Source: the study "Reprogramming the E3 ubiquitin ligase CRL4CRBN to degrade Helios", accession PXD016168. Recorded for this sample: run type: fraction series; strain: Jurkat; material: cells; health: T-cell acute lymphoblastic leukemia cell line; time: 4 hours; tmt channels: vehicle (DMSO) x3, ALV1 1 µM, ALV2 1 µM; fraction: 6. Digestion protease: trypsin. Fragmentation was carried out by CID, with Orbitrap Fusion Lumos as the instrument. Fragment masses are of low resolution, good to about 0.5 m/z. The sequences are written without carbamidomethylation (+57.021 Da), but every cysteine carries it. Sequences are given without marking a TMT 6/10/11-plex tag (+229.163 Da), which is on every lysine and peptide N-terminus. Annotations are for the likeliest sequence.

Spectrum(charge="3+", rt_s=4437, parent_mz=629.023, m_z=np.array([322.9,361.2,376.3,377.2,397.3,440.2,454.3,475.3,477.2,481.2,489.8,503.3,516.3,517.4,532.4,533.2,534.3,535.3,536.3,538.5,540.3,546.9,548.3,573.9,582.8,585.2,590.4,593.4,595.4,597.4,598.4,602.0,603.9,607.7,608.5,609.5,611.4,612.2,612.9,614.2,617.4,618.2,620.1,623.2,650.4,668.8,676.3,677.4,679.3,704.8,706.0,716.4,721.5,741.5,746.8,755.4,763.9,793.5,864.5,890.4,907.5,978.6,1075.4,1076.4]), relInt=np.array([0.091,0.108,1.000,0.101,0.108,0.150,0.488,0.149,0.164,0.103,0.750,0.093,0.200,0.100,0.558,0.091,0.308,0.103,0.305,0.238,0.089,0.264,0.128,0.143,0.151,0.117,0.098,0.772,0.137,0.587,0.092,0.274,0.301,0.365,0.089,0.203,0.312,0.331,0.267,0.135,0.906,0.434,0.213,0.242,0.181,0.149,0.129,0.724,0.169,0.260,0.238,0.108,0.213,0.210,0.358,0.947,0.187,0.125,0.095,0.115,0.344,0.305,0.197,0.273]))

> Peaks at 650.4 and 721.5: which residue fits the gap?
It works out to 71.1, which fits alanine (A) (residue mass 71.0).

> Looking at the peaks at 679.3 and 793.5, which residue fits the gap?
Observed difference: 114.2. Matching residue: asparagine (N). Residue mass: 114.0.

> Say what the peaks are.
376.3 y1
755.4 b12++
489.8 y7++ or b7++
677.4 b10++
532.4 y3
454.3 y6++ or b6++
618.2 y9++
907.5 y6 or b6
978.6 y7 or b7
603.9 b9++
546.9 b8++
623.2 precursor-H2O+++
721.5 b5
650.4 b4
679.3 y4
582.8 y8++
475.3 y2
793.5 y5
890.4 y6-NH3
397.3 y5++
377.2 y1 M+1
533.2 y3 M+1

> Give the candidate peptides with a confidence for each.
GHLIAWANNM[Oxidation]GVK, 0.99

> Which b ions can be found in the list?
b4, b5, b8, b9, b10 and b12.

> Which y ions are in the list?
y1, y2, y3, y4, y5, y8 and y9.

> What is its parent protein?
Vacuolar protein sorting-associated protein 41 homolog (VPS41, P49754), residues 181 to 193.